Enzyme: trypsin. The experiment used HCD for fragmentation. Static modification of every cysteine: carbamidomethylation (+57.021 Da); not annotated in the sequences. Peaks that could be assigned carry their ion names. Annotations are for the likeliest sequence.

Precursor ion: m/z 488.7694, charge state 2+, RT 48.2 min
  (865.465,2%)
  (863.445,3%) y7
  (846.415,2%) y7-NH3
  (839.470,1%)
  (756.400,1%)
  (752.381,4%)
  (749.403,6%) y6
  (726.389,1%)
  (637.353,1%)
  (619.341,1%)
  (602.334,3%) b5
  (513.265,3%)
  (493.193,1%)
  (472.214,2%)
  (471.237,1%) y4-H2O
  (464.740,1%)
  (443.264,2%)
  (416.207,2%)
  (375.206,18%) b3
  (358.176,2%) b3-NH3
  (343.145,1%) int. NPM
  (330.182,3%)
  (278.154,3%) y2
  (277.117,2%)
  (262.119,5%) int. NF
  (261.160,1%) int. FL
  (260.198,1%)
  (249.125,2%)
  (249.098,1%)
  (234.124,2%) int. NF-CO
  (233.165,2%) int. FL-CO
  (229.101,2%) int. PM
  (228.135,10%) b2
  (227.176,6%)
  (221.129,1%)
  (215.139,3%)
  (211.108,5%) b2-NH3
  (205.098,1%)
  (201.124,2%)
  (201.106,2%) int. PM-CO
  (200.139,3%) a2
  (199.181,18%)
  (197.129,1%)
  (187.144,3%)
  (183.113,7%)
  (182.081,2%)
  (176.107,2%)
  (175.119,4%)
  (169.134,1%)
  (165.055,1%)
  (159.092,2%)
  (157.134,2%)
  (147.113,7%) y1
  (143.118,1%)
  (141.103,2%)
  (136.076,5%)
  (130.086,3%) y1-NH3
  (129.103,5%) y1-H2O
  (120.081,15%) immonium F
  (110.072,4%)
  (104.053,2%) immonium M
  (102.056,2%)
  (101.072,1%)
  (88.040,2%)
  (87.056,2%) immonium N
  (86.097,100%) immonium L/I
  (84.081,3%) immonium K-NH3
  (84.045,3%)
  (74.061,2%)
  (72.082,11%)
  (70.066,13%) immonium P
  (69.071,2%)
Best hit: LNFLNPMK
Certainty: 99%
PTMs: none
Molecular formula: C45H73N11O11S
Calculated mass: 975.5212 Da
Mass error: +3.1 ppm
Bond coverage: 6 of 7
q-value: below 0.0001
Observed mass: 975.524 Da